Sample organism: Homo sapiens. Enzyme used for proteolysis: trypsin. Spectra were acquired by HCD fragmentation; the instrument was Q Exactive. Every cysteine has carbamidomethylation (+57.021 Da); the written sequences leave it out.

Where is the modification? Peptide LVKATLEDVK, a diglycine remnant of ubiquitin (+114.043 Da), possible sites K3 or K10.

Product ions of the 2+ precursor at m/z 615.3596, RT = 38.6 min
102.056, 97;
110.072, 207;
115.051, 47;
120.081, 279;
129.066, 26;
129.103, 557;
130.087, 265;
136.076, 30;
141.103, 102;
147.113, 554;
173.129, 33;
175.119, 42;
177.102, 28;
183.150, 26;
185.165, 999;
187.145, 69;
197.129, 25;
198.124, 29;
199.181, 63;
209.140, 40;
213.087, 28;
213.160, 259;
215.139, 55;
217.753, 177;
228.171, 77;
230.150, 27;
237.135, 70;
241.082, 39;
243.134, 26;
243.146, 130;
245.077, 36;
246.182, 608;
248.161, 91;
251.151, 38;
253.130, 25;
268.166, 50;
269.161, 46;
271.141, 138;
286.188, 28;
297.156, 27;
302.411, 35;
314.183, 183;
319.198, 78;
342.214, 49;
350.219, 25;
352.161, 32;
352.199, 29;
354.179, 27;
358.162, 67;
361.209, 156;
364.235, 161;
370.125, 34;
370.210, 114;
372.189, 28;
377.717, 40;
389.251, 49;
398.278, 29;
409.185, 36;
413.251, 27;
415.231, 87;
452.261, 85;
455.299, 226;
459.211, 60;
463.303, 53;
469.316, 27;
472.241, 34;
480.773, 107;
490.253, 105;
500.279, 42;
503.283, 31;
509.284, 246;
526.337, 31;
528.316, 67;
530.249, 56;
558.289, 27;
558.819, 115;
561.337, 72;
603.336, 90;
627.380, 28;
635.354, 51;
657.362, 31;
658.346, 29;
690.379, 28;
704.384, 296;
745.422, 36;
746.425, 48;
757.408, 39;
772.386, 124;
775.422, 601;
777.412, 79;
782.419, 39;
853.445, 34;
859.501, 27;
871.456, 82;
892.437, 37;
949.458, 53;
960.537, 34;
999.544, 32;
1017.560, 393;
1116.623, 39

Fits K3, not K10: y1 at 147.113, y2 at 246.182 and y7 at 775.422. The location is K3: LVK(gg)ATLEDVK.

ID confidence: 99%
Assigned peaks: 102.06: immonium E, 129.10: y1-H2O, 130.09: y1-NH3, 147.11: y1, 185.17: a2, 187.15: internal-TL-CO, 197.13: internal-TL-H2O, 213.16: b2, 215.14: internal-TL, 228.17: y2-H2O, 243.13: internal-LE, 245.08: internal-ED, 246.18: y2, 286.19: internal-K(gg)A-CO, 314.18: internal-K(gg)A, 342.21: internal-VK(gg), 358.16: internal-LED, 361.21: y3, 413.25: internal-VK(gg)A, 415.23: internal-K(gg)AT, 455.30: b3, 459.21: internal-TLED, 472.24: y4-H2O, 490.25: y4, 500.28: y8-H2O++, 509.28: y8++, 526.34: b4, 528.32: internal-K(gg)ATL, 558.82: y9++, 603.34: y5, 627.38: b5, 704.38: y6, 757.41: y7-H2O, 775.42: y7, 999.54: y8-H2O, 1017.56: y8, 1116.62: y9